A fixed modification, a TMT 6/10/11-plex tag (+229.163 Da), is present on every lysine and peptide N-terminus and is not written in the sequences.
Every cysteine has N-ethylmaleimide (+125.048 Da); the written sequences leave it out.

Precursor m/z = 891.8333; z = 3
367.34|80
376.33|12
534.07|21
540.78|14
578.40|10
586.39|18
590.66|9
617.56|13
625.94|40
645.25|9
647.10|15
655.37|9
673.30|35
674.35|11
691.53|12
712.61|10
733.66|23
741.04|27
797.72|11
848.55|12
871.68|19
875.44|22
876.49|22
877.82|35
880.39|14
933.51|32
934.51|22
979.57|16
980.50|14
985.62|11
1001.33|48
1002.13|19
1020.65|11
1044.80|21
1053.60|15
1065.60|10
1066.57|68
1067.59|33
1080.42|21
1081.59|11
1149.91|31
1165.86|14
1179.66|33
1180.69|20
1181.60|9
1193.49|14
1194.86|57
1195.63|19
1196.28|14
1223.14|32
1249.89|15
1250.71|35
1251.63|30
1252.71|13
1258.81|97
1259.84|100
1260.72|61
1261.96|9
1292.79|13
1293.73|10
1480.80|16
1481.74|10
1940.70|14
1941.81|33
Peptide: NGGQSPYFIGMLISMDKK (confident)
Elemental formula: C112[13C]12H200N25[15N]3O32S2; Mass error: +5.3 ppm; Backbone bonds with an ion: 14 of 17; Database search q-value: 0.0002; Protein match: Macrophage mannose receptor 1 (Mrc1, Q61830); Observed mass: 2672.478 Da; Stretches of unproven order: G2-Q4, P6-Y7
Peaks accounted for:
367.34|80 "y_2^2+"
376.33|12 "y_1"
534.07|21 "y_5^2+"
540.78|14 "b_8^2+"
578.40|10 "none"
586.39|18 "b_4"
590.66|9 "y_6^2+"
617.56|13 "none"
625.94|40 "b_10^2+"
645.25|9 "a_5"
647.10|15 "y_7^2+"
655.37|9 "b_5-H2O"
673.30|35 "b_5"
674.35|11 "b_5 isotope"
691.53|12 "b_11^2+"
712.61|10 "y_8^2+"
733.66|23 "y_2 or y_15-H2O^3+"
741.04|27 "y_9^2+"
797.72|11 "y_10^2+"
848.55|12 "y_3"
871.68|19 "none"
875.44|22 "none"
876.49|22 "none"
877.82|35 "none"
880.39|14 "none"
933.51|32 "b_7"
934.51|22 "b_7 isotope"
979.57|16 "y_4"
980.50|14 "none"
985.62|11 "none"
1001.33|48 "y_13^2+"
1002.13|19 "none"
1020.65|11 "none"
1044.80|21 "y_14^2+"
1053.60|15 "none"
1065.60|10 "none"
1066.57|68 "y_5"
1067.59|33 "y_5 isotope"
1080.42|21 "b_8"
1081.59|11 "b_8 isotope"
1149.91|31 "b_17^2+"
1165.86|14 "y_17^2+"
1179.66|33 "y_6"
1180.69|20 "y_6 isotope"
1181.60|9 "none"
1193.49|14 "b_9"
1194.86|57 "none"
1195.63|19 "none"
1196.28|14 "none"
1223.14|32 "none"
1249.89|15 "none"
1250.71|35 "b_10"
1251.63|30 "b_10 isotope"
1252.71|13 "none"
1258.81|97 "none"
1259.84|100 "none"
1260.72|61 "none"
1261.96|9 "none"
1292.79|13 "y_7"
1293.73|10 "y_7 isotope"
1480.80|16 "y_9"
1481.74|10 "y_9 isotope"
1940.70|14 "none"
1941.81|33 "none"

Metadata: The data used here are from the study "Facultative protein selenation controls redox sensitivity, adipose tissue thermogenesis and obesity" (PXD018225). Material from Mus musculus was analysed. Digest: trypsin. Precursors were fragmented using CID; instrument: LTQ Orbitrap Velos. Fragment m/z values are accurate only to about 0.5.